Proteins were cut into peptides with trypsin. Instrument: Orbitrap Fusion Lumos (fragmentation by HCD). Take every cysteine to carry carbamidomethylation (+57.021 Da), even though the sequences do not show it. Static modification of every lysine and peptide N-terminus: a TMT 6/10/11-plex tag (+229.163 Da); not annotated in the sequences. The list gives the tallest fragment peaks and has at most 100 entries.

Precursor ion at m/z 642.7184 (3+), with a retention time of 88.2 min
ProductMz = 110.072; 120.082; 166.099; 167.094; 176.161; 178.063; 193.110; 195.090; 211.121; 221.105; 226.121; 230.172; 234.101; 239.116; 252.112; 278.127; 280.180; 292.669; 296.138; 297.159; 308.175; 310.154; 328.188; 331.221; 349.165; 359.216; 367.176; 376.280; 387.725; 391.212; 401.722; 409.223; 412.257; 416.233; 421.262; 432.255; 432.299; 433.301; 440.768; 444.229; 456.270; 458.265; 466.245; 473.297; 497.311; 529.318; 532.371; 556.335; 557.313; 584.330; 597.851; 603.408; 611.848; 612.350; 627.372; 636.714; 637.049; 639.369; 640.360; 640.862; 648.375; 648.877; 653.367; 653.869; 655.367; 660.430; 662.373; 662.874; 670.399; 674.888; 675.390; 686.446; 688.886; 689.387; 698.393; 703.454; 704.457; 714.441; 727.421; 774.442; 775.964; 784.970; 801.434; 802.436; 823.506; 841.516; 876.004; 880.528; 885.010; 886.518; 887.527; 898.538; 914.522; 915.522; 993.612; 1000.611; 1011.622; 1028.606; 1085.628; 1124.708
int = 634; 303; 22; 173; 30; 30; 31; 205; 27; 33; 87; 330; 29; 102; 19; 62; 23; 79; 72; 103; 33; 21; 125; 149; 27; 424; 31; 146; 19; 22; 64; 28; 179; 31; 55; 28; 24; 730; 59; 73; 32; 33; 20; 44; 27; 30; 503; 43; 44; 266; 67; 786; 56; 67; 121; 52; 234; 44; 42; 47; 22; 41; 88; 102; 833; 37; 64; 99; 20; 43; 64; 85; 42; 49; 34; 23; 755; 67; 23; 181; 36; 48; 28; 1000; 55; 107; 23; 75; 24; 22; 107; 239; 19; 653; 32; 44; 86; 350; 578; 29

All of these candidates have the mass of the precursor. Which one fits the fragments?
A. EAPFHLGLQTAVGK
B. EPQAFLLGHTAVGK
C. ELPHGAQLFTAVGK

B, sequence EPQAFLLGHTAVGK. Tally of matched b and y ions: 9 for A, 20 for B and 8 for C.

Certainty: 99%
Annotation:
m/z 110.07: immonium H
m/z 120.08: immonium F
m/z 167.09: int. GH-CO
m/z 195.09: int. GH
m/z 211.12: int. HT-CO
m/z 221.11: int. HT-H2O
m/z 226.12: int. PQ
m/z 230.17: cleaved tag
m/z 239.12: int. HT
m/z 278.13: int. GHT-H2O
m/z 296.14: int. GHT
m/z 297.16: int. PQA
m/z 308.18: int. LGH
m/z 310.15: int. HTA
m/z 331.22: a1
m/z 359.22: b1
m/z 367.18: int. GHTA
m/z 376.28: y1
m/z 409.22: int. LGHT
m/z 412.26: y6-H2O²⁺
m/z 421.26: y6²⁺
m/z 433.30: y2
m/z 440.77: y7-H2O²⁺
m/z 444.23: int. PQAF
m/z 456.27: b2
m/z 497.31: y8-H2O²⁺
m/z 532.37: y3
m/z 556.34: a3
m/z 557.31: int. PQAFL
m/z 584.33: b3
m/z 603.41: y4
m/z 611.85: b9²⁺
m/z 612.35: b9²⁺+i
m/z 627.37: a4
m/z 636.71: parent-H2O³⁺
m/z 637.05: parent-NH3³⁺
m/z 653.37: b10-H2O²⁺
m/z 653.87: b10-H2O²⁺+i
m/z 655.37: b4
m/z 662.37: b10²⁺
m/z 662.87: b10²⁺+i
m/z 670.40: int. PQAFLL
m/z 686.45: y5-H2O
m/z 688.89: b11-H2O²⁺
m/z 689.39: b11-H2O²⁺+i
m/z 704.46: y5
m/z 774.44: a5
m/z 802.44: b5
m/z 823.51: y6-H2O
m/z 841.52: y6
m/z 880.53: y7-H2O
m/z 887.53: a6
m/z 898.54: y7
m/z 915.52: b6
m/z 993.61: y8-H2O
m/z 1000.61: a7
m/z 1011.62: y8
m/z 1028.61: b7
m/z 1085.63: b8
m/z 1124.71: y9